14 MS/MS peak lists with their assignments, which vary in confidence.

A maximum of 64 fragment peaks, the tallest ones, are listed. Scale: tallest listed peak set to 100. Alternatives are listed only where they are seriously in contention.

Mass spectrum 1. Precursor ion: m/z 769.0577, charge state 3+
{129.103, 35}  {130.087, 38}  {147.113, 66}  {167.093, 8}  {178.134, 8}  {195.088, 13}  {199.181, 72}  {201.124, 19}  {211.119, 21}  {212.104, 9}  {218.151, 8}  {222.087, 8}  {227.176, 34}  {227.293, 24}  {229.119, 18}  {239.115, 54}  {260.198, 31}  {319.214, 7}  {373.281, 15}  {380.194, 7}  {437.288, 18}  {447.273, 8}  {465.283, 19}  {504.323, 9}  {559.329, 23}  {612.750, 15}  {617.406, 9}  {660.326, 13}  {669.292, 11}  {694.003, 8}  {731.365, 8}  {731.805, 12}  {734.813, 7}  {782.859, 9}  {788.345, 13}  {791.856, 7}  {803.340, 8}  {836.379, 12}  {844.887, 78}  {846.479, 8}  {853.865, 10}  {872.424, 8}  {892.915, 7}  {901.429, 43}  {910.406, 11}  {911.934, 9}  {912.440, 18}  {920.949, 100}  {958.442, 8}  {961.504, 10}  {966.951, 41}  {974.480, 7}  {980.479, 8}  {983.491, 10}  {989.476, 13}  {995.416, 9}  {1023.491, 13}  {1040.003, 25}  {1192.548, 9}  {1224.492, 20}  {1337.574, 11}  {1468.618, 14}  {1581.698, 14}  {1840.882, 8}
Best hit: IITHPNFNGNTLDNDIMLIK and a sodium ion in place of a proton (+21.982 Da), position not fixed by the fragments
How sure: fairly high
Peaks accounted for:
  129.103 y1-H2O+
  130.087 y1-NH3+
  147.113 y1+
  199.181 a2+
  201.124 internal DI-CO
  211.119 internal TH-CO
  212.104 internal PN
  227.176 b2+
  229.119 internal DI
  239.115 internal TH
  260.198 y2+
  373.281 y3+
  437.288 a4+
  447.273 b4-H2O+
  465.283 b4+
  504.323 y4+
  617.406 y5+
  731.365 y19+++
  836.379 b15-NH3++
  844.887 b15++
  846.479 y7+
  872.424 y15++
  892.915 b16-NH3++
  901.429 b16++
  912.440 y16-NH3++
  920.949 y16++
  958.442 b17-NH3++
  966.951 b17++
  980.479 y17-H2O++
  983.491 y8+
  989.476 y17++
  1023.491 b18++
  1040.003 y18++
  1840.882 y16+

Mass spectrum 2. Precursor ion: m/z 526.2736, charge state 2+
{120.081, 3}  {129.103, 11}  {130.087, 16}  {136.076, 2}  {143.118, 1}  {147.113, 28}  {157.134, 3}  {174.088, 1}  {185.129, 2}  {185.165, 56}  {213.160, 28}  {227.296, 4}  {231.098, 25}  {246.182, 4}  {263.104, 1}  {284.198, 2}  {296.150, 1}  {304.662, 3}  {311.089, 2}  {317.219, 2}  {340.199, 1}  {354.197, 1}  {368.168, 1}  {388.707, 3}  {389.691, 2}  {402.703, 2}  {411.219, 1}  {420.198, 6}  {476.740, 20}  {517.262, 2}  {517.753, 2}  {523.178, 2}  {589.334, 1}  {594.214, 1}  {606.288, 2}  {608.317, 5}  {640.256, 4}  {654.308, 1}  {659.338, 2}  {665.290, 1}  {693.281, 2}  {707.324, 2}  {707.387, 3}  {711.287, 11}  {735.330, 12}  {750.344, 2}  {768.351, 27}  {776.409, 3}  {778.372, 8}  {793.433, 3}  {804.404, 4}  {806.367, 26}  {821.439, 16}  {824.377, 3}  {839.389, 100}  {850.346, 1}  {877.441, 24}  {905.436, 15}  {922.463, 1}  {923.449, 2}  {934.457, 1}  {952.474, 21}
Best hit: VLAGGGEEAVK, carrying a sodium ion in place of a proton (+21.982 Da) at an undetermined site
How sure: fairly high
Peaks accounted for:
  129.103 y1-H2O+
  130.087 y1-NH3+
  147.113 y1+
  157.134 internal LA-CO
  185.129 internal LA
  185.165 a2+
  213.160 b2+
  246.182 y2+
  284.198 b3+
  317.219 y3+
  420.198 y9++
  476.740 y10++
  606.288 b7+
  654.308 y6+
  735.330 b8+
  750.344 y8-H2O+
  768.351 y8+
  778.372 a9+
  806.367 b9+
  839.389 y9+
  877.441 a10+
  905.436 b10+
  934.457 y10-H2O+
  952.474 y10+

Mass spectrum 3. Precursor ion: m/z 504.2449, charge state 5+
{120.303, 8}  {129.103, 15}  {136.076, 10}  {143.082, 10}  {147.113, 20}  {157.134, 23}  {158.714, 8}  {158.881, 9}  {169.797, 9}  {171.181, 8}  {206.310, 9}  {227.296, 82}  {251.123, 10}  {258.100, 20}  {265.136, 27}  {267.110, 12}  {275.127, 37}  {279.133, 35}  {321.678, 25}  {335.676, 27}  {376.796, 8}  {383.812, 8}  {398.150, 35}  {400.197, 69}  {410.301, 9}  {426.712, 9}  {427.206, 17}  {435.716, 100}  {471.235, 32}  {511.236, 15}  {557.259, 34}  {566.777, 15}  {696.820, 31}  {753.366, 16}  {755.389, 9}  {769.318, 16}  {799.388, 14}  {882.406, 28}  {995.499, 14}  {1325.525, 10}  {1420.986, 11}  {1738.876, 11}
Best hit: HHPGQIEAAAIMEHILDGS(-h2o)SYMK
How sure: very low
Alternatives: HHPGQIEAAAIMEHILDGSS(-h2o)YMK (very low); HHPGQIEAAAIMEHILD(-h2o)GSSYMK (very low)
Peaks accounted for (best match):
  129.103 y1-H2O+
  136.076 Y immonium
  143.082 internal AA
  147.113 y1+
  267.110 internal EH
  275.127 b2+
  279.133 b5++
  335.676 b6++
  398.150 internal MEH
  400.197 b7++
  426.712 b8-H2O++
  427.206 b8-NH3++
  435.716 b8++
  471.235 b9++
  511.236 internal IMEH
  557.259 b5+
  566.777 y10++
  696.820 y12++
  753.366 y13++
  769.318 y7+
  799.388 b7+
  882.406 y8+
  995.499 y9+

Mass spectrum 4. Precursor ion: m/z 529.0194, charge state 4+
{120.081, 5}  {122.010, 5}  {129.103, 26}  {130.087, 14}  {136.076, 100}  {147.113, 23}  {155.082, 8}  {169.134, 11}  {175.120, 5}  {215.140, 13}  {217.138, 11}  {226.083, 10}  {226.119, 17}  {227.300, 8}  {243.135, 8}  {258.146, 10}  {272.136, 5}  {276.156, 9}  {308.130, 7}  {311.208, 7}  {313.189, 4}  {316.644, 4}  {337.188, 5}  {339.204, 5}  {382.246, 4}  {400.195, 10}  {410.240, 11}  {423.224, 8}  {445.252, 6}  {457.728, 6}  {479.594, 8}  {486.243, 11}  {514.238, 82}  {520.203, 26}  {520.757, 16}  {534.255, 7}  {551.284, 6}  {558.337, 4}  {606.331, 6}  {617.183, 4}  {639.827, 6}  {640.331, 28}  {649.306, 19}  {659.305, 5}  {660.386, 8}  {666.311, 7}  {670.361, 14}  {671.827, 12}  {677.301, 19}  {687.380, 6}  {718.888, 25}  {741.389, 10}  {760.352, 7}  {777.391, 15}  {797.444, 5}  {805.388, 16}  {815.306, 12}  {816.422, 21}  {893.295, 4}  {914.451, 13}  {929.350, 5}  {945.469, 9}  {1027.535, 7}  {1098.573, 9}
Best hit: RDQNYPGAIAIHHPN(-nh3)VAEK
How sure: medium
Peaks accounted for:
  129.103 y1-H2O+
  130.087 y1-NH3+
  136.076 Y immonium
  147.113 y1+
  155.082 internal PG
  226.119 internal PGA
  258.146 y2-H2O+
  272.136 b2+
  276.156 y2+
  313.189 internal GAIA
  339.204 internal PGAI
  400.195 b3+
  410.240 internal PGAIA
  457.728 y8++
  479.594 y14+++
  486.243 a4+
  514.238 b4+
  606.331 y11++
  640.331 y6+
  649.306 a5+
  670.361 y13++
  677.301 b5+
  718.888 y14++
  777.391 y7+
  914.451 y8+
  1027.535 y9+
  1098.573 y10+

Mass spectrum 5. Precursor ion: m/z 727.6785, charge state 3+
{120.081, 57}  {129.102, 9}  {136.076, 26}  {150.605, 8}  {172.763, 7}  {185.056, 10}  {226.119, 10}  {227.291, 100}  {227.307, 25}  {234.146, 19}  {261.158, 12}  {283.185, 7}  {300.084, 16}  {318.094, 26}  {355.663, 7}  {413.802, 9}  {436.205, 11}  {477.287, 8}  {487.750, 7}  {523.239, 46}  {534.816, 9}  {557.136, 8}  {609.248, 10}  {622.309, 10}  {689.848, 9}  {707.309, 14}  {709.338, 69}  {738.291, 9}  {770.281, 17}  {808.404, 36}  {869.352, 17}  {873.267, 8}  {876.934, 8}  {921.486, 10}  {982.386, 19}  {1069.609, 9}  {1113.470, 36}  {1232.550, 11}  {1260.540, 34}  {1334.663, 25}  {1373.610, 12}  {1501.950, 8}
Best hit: DSDLTTDVPFFLVSVSSDSK plus a sodium ion in place of a proton (+21.982 Da), site not determined
How sure: fairly high
Peaks accounted for:
  120.081 F immonium
  129.102 y1-H2O+
  234.146 y2+
  261.158 internal FL
  436.205 y4+
  523.239 y5+
  622.309 y6+
  709.338 y7+
  770.281 b7+
  808.404 y8+
  869.352 b8+
  921.486 y9+
  1113.470 b10+
  1232.550 a11+
  1260.540 b11+
  1373.610 b12+

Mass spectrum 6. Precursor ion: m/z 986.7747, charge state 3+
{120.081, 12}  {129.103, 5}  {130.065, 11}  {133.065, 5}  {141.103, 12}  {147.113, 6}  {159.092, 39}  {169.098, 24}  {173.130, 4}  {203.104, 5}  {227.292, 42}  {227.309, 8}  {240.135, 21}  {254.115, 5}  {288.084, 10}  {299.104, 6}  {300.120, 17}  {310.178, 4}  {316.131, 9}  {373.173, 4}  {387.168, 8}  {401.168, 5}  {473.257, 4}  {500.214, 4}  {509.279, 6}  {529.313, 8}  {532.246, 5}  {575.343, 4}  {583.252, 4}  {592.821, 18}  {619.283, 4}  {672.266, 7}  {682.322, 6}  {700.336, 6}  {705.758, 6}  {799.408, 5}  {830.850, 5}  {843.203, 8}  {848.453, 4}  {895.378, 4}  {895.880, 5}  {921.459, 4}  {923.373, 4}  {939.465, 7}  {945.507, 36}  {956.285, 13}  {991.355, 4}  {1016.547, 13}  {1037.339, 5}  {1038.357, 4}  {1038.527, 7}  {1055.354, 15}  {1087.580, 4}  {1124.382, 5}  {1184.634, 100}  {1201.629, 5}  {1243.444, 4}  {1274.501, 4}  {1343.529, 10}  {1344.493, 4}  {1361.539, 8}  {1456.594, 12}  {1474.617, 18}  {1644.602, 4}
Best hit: N(deam)GDC(mmts)SNGM(ox)IVSTTTESIPAAPSWETVVK picked at isotope +1
How sure: medium
Alternatives: NGDC(mmts)SN(deam)GM(ox)IVSTTTESIPAAPSWETVVK picked at isotope +1 (very low)
Peaks accounted for (best match):
  129.103 y1-H2O+
  147.113 y1+
  159.092 W immonium
  173.130 y3++
  240.135 internal PAA
  288.084 b3+
  473.257 y8++
  500.214 internal PSWE
  575.343 y5+
  592.821 y11++
  700.336 internal PSWETV
  799.408 y15-NH3++
  848.453 y7+
  945.507 y8+
  1016.547 y9+
  1037.339 b10-NH3+
  1087.580 y10+
  1124.382 b11-NH3+
  1184.634 y11+

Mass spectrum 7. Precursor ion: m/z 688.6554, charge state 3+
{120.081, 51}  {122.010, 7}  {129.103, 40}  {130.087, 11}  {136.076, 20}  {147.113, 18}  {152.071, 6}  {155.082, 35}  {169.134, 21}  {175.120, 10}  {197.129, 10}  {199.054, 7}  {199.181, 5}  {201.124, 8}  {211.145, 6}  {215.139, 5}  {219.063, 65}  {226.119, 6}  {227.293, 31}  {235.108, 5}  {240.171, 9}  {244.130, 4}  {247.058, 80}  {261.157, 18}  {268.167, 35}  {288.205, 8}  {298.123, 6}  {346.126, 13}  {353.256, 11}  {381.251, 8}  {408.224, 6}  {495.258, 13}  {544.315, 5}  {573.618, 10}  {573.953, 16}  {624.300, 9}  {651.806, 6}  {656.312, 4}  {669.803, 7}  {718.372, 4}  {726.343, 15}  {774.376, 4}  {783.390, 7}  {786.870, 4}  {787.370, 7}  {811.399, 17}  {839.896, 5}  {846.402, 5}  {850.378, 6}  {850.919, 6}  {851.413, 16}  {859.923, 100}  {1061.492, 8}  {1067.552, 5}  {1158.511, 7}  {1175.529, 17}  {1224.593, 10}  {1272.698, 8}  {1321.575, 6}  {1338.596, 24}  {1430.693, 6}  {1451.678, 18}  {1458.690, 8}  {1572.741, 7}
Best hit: C(mmts)PVPGILYNTNTVESFNK, carrying a sodium ion in place of a proton (+21.982 Da) at an undetermined site
How sure: fairly high
Peaks accounted for:
  120.081 F immonium
  122.010 a1+
  129.103 y1-H2O+
  130.087 y1-NH3+
  136.076 Y immonium
  147.113 y1+
  155.082 internal PG
  169.134 internal PV-CO
  197.129 internal PV
  201.124 internal TV
  219.063 a2+
  235.108 internal SF
  244.130 y2-NH3+
  247.058 b2+
  261.157 y2+
  268.167 internal PGI
  346.126 b3+
  381.251 internal PGIL
  408.224 y3+
  495.258 y4+
  544.315 internal PGILY
  573.618 y15+++
  573.953 y15+++ M+1
  669.803 y11++
  726.343 y12++
  774.376 y13-NH3++
  811.399 y14++
  846.402 y7+
  850.919 y15-H2O++
  851.413 y15-NH3++
  859.923 y15++
  1061.492 y9+
  1158.511 y10-NH3+
  1175.529 y10+
  1321.575 y11-NH3+
  1338.596 y11+
  1451.678 y12+

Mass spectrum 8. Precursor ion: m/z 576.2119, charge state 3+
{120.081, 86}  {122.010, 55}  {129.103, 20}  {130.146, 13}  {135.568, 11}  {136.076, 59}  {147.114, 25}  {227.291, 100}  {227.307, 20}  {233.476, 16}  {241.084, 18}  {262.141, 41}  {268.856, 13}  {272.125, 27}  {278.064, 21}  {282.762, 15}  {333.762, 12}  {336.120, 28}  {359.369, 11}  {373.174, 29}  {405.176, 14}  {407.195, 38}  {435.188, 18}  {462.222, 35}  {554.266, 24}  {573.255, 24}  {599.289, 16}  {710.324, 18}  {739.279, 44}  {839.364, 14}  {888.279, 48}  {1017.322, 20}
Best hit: YN(deam)GVFQEC(mmts)C(mmts)QAEDK
How sure: high
Bond coverage: 8 of 13
Order not shown by the fragments: Y1-G3, F5-Q6, C9-Q10, A11-E12
Peaks accounted for:
  120.081 F immonium
  129.103 y1-H2O+
  136.076 Y immonium
  147.114 y1+
  262.141 y2+
  272.125 internal N(deam)GV
  278.064 internal C(mmts)Q
  336.120 b3+
  373.174 y3-H2O+
  405.176 internal FQE
  407.195 a4+
  435.188 b4+
  462.222 y4+
  573.255 y5-NH3+
  710.324 b6+
  739.279 y6+
  839.364 b7+
  888.279 y7+
  1017.322 y8+

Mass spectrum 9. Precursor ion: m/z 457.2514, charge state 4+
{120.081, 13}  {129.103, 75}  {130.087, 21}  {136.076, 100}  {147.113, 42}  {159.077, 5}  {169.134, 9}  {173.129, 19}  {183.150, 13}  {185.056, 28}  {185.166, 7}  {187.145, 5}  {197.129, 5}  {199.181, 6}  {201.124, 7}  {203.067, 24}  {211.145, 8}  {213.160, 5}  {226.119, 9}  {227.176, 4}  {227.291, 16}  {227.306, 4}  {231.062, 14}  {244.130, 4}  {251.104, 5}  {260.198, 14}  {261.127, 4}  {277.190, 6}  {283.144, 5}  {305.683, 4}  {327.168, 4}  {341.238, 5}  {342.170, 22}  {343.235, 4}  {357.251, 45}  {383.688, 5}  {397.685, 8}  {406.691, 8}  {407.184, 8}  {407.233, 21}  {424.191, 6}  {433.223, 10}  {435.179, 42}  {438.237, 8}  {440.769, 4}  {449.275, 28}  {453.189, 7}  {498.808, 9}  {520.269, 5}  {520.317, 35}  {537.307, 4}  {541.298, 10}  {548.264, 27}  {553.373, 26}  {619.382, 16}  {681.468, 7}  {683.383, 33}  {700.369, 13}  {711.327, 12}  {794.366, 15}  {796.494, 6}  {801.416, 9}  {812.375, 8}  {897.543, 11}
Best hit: Q(deam)WHLYTVTDKPVPIK
How sure: high
Bond coverage: 9 of 14
Order not shown by the fragments: Q1-H3, L4-T6, P11-V12
Peaks accounted for:
  129.103 y1-H2O+
  130.087 y1-NH3+
  136.076 Y immonium
  147.113 y1+
  169.134 internal PV-CO
  173.129 internal TV-CO
  183.150 internal PI-CO
  197.129 internal PV
  201.124 internal TV
  211.145 internal PI
  244.130 internal DK
  260.198 y2+
  277.190 y5++
  341.238 y6++
  357.251 y3+
  406.691 b6-H2O++
  407.184 b6-NH3++
  435.179 b3-H2O+
  449.275 y8++
  453.189 b3+
  498.808 y9++
  548.264 b4-H2O+
  553.373 y5+
  681.468 y6+
  711.327 b5-H2O+
  796.494 y7+
  812.375 b6-H2O+
  897.543 y8+

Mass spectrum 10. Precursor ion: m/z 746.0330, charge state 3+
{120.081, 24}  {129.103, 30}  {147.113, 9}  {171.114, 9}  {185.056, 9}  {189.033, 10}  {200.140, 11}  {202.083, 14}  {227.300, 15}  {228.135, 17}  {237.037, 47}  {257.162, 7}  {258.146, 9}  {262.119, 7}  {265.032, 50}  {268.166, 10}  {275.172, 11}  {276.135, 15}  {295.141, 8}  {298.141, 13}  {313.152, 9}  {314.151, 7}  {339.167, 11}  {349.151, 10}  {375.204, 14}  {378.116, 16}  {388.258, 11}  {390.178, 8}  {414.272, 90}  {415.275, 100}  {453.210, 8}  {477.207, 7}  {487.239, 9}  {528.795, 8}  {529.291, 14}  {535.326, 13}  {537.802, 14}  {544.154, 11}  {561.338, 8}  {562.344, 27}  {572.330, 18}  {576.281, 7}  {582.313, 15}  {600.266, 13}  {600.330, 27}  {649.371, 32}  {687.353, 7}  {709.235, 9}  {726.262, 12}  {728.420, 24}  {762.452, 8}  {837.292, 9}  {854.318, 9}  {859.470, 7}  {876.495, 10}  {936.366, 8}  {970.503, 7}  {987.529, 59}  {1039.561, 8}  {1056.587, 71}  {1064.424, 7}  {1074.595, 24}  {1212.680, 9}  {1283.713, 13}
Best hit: none found

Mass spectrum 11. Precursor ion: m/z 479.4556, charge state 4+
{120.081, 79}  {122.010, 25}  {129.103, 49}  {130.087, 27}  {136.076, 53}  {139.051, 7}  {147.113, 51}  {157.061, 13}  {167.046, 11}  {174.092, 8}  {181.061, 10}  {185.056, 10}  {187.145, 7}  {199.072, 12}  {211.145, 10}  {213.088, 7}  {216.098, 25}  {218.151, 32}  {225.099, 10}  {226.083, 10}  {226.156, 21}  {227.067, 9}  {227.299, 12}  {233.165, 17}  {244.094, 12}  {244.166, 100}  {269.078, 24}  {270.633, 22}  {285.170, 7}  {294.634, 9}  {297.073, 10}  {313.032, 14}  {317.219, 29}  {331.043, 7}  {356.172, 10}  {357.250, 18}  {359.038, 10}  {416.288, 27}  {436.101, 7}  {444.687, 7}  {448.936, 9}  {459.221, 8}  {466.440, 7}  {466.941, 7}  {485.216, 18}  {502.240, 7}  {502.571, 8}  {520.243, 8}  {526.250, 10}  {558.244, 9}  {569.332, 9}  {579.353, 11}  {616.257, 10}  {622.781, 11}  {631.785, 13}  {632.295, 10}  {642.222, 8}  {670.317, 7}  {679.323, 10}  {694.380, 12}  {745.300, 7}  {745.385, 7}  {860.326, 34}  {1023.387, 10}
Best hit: NEC(mmts)FLSHKDDSPDLPK + an aluminium ion in place of three protons (+23.958 Da) (site open)
How sure: low
Peaks accounted for:
  120.081 F immonium
  129.103 y1-H2O+
  130.087 y1-NH3+
  147.113 y1+
  216.098 a2+
  226.083 b2-H2O+
  226.156 y2-H2O+
  227.067 b2-NH3+
  244.094 b2+
  244.166 y2+
  285.170 y5++
  357.250 y3+
  459.221 y12+++
  569.332 y5+
  622.781 y11-H2O++
  631.785 y11++
  679.323 y12-H2O++

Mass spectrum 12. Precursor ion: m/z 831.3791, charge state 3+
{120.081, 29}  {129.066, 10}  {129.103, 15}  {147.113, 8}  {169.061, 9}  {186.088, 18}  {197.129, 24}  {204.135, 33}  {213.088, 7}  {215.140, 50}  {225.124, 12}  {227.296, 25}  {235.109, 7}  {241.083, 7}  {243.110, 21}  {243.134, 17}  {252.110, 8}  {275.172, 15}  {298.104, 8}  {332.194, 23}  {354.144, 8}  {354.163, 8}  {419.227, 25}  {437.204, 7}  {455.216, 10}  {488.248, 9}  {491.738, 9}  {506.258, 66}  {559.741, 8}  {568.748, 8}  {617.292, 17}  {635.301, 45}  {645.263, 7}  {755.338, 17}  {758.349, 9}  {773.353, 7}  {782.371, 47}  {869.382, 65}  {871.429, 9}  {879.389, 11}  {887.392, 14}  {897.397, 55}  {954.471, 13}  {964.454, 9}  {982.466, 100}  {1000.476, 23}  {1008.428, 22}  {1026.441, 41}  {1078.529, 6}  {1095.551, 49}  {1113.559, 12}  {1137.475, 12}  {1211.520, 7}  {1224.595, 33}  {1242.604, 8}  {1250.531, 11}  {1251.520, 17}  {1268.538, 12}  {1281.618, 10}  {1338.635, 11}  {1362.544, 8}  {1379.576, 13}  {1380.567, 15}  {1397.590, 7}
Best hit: no reliable match

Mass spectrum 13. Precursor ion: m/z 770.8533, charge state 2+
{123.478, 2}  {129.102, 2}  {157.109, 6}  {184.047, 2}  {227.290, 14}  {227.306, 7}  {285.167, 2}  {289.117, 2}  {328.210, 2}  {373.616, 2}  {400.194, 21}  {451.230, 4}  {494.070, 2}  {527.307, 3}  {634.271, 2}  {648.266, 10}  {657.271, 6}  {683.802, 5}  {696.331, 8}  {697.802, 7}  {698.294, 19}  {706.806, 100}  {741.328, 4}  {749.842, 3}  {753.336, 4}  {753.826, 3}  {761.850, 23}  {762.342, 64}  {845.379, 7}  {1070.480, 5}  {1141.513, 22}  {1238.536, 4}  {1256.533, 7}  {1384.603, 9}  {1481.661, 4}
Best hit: RQDASSAENAGGEVK, carrying a sodium ion in place of a proton (+21.982 Da) at an undetermined site
How sure: fairly high
Peaks accounted for:
  129.102 y1-H2O+
  285.167 b2+
  400.194 b3+
  648.266 b13++
  683.802 y14-H2O++
  696.331 y7+
  697.802 b14++
  761.850 p-H2O++
  762.342 p-NH3++
  845.379 b8+
  1070.480 y11+
  1141.513 y12+
  1238.536 y13-H2O+
  1256.533 y13+
  1384.603 y14+

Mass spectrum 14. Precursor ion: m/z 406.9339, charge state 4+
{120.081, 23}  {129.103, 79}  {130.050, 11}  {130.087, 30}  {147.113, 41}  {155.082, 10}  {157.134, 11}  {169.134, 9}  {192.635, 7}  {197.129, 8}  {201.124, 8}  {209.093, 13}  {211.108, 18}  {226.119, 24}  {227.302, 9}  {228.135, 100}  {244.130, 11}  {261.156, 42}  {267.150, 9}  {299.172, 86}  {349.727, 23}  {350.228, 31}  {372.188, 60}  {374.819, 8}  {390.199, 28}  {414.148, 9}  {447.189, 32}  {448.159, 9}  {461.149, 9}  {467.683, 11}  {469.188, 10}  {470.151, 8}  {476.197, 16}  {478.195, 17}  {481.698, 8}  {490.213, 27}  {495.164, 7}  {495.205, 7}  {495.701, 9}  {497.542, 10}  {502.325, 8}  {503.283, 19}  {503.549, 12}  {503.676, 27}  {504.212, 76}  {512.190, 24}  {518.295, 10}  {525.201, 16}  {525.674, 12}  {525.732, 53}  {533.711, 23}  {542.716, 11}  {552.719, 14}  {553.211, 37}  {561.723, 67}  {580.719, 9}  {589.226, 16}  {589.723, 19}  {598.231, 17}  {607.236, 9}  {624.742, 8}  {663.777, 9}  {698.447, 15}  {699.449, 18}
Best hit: no reliable match

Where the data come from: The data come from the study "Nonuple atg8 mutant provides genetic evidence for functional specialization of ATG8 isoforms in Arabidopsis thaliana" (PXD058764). The sample was sourced from Arabidopsis thaliana. Seedlings in ½ MS or nitrogen-free ½ MS overnight, 50 µM biotin 1 h; streptavidin pull-down, on-bead trypsin digestion; nanoLC C18 120 min gradient, Orbitrap Exploris 480 DDA with FAIMS (CV −45/−60/−75 V). Protease for the digest: trypsin. MS instrument: Orbitrap Exploris 480 | fragmentation: HCD.